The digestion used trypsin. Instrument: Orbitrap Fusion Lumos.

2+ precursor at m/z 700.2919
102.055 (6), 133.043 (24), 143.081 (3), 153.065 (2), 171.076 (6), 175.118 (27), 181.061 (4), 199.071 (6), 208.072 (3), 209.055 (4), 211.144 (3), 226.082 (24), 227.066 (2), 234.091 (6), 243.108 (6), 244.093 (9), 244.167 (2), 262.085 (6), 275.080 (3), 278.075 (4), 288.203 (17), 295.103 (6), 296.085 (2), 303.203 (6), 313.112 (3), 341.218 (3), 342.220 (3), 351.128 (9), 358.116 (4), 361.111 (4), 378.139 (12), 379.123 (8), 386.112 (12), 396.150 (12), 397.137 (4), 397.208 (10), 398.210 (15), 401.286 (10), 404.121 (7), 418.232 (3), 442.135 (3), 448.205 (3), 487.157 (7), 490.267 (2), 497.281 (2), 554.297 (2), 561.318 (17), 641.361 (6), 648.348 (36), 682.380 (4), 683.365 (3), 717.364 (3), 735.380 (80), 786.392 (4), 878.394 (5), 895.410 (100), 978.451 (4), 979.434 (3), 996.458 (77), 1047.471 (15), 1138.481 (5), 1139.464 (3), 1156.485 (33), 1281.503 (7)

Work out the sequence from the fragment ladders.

The precursor ion at m/z 700.2919 carries charge 2+, so its neutral mass is 1398.569 Da.

Here is the y series, read from the C-terminus and starting from water plus a proton (19.018):
y1 175.118: +156.100 = R
y2 288.203: +113.085 = L/I
y3 401.286: +113.083 = L/I
y4 561.318: +160.032 = C(+57.02)
y5 648.348: +87.030 = S
y6 735.380: +87.032 = S
y7 895.410: +160.030 = C(+57.02)
y8 996.458: +101.048 = T
y9 1156.485: +160.027 = C(+57.02)
MH+ minus the last y ion: 243.09 = a gap that could be D + Q, or E + N, or G + W

b fragments, read from the N-terminus, starting with one proton (1.007):
b2 244.093: +243.086 = a gap that could be D + Q, or E + N, or G + W
b3 404.121: +160.028 = C(+57.02)

From these steps alone: [gap 243.086]C[Carbamidomethyl]TC[Carbamidomethyl]SSC[Carbamidomethyl]LLR. Read L as L or I.

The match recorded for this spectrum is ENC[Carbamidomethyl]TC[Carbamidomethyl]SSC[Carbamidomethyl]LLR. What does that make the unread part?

EN accounts for the 243.086 gap (calc. 243.086).
Its calculated mass is 1398.569 Da, and the precursor gives 1398.569.

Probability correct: 0.99
Annotated peaks:
895.410 → y7
735.380 → y6
996.458 → y8
648.348 → y5
1156.485 → y9
175.118 → y1
226.082 → b2-H2O
133.043 → immonium C(cam)
561.318 → y4
288.203 → y2
386.112 → b3-H2O
401.286 → y3
244.093 → b2
487.157 → b4-H2O
404.121 → b3
234.091 → int C[Carbamidomethyl]T-CO
102.055 → a1
262.085 → int C[Carbamidomethyl]T
1138.481 → y9-H2O
978.451 → y8-H2O
1139.464 → y9-NH3
275.080 → int NC[Carbamidomethyl]
717.364 → y6-H2O
979.434 → y8-NH3
448.205 → y7++
227.066 → b2-NH3